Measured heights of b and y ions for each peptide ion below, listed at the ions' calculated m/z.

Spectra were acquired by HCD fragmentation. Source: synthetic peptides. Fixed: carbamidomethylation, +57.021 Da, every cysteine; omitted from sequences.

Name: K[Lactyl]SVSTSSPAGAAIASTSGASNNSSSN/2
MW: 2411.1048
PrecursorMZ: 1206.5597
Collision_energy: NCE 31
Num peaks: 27
133.061 627 y1
220.093 574 y2
288.155 608 b2
307.125 543 y3
387.224 619 b3
394.157 526 y4
474.256 709 b4
508.200 181 y5
575.304 198 b5
622.243 407 y6
709.275 89 y7
780.312 375 y8
788.397 81 b17(2+)
837.333 480 y9
917.457 70 b9
924.365 999 y10
974.479 352 b10
1025.413 80 y11
1045.516 615 b11
1112.445 677 y12
1116.553 486 b12
1183.482 277 y13
1229.637 74 b13
1296.566 67 y14
1367.603 71 y15
1663.752 382 y19
1703.845 146 b19

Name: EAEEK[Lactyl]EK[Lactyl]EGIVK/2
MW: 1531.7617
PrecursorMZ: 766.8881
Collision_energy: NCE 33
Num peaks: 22
147.113 440 y1
201.087 285 b2
246.181 414 y2
330.130 125 b3
359.265 75 y3
416.287 539 y4
459.172 35 b4
537.806 138 y8(2+)
545.329 432 y5
602.327 20 y9(2+)
659.288 41 b5
702.367 17 y11(2+)
745.445 578 y6
788.331 24 b6
874.488 999 y7
988.447 25 b7
1074.604 645 y8
1174.511 26 b9
1203.647 399 y9
1287.595 25 b10
1332.689 194 y10
1403.726 24 y11

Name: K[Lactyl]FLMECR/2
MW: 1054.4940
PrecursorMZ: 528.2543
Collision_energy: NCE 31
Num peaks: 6
175.119 566 y1
348.192 999 b2
461.276 624 b3
592.316 130 b4
721.359 23 b5
855.385 31 y6

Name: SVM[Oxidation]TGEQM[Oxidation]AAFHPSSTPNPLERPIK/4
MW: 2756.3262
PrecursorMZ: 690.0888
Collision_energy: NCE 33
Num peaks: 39
147.113 136 y1
187.108 423 b2
260.197 22 y2
334.143 216 b3
357.250 44 y3
426.769 546 y7(2+)
435.191 32 b4
479.268 35 y13(3+)
483.790 51 y8(2+)
492.212 27 b5
513.351 117 y4
524.955 30 y14(3+)
532.317 358 y9(2+)
582.840 18 y10(2+)
626.356 18 y11(2+)
642.393 341 y5
670.347 65 y18(3+)
713.034 45 y19(3+)
718.399 508 y13(2+)
755.477 171 y6
775.055 54 y21(3+)
786.928 117 y14(2+)
808.737 52 y22(3+)
852.530 999 y7
860.462 123 y15(2+)
895.981 142 y16(2+)
931.500 259 y17(2+)
953.409 21 b18(2+)
966.573 147 y8
1005.017 201 y18(2+)
1063.626 441 y9
1069.047 58 y19(2+)
1133.568 30 y20(2+)
1162.079 87 y21(2+)
1164.674 55 y10
1251.706 44 y11
1338.738 47 y12
1435.790 314 y13
1572.849 29 y14